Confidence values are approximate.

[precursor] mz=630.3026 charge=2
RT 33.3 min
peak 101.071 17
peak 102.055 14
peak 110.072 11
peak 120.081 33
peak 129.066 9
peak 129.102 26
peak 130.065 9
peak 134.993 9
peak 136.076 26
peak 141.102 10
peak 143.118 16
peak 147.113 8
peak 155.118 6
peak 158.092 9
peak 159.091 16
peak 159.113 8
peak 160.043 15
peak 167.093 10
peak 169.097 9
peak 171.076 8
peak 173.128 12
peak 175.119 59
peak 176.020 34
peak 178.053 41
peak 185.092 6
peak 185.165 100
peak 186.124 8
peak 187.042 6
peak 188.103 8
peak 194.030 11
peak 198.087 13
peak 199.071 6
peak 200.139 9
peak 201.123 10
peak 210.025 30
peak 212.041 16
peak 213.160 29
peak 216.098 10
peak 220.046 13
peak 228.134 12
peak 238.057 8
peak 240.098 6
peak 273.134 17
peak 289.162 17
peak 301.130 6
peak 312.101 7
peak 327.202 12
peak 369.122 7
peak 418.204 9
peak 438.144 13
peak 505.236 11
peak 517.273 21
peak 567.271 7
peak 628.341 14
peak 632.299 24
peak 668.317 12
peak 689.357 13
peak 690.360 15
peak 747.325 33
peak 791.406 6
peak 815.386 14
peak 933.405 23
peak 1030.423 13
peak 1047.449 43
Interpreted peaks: [(175.119, "y1"), (289.162, "y2"), (418.204, "y3"), (517.273, "y4"), (632.299, "y5"), (747.325, "y6"), (933.405, "y7"), (1047.449, "y8"), (213.160, "b2"), (327.202, "b3"), (158.092, "y1-NH3"), (1030.423, "y8-NH3"), (185.165, "a2"), (102.055, "imm E"), (159.091, "imm W")]
Suggested sequence: VINWDDVENR - high, 99%
PTMs: none | Calculated mass: 1258.5942 Da | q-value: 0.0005 | Order not fixed by the main ion series: V1-I2

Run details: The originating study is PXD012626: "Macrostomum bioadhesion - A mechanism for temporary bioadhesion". Sample organism: Macrostomum lignano. Sample conditions: strain: DV1; material: adhesive footprints. Proteins were subjected to digestion with trypsin. MS instrument: Q Exactive | fragmentation: HCD.